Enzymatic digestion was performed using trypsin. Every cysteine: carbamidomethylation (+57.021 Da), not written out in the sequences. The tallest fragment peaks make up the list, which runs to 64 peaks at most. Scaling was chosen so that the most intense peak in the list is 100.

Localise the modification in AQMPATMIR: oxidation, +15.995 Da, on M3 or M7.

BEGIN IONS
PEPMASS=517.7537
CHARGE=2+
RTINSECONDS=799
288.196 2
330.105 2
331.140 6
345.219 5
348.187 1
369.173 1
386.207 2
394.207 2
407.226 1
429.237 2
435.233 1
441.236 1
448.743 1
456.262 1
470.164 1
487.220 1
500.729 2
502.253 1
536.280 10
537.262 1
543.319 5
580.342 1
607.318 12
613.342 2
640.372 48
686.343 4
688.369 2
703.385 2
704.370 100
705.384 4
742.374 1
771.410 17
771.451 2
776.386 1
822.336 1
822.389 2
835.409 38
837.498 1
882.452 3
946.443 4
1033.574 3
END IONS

Site = M7; peptide = AQMPATM(ox)IR. Take y_4 at 536.280, y_5 at 607.318 and y_6 at 704.370: this evidence fits M7 and not M3.

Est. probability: 99%
Marked peaks: 331.140 (b_3) | 435.233 (y_3) | 536.280 (y_4) | 543.319 (y_5-CH4SO) | 607.318 (y_5) | 640.372 (y_6-CH4SO) | 704.370 (y_6) | 771.410 (y_7-CH4SO) | 835.409 (y_7) | 946.443 (y_8-NH3)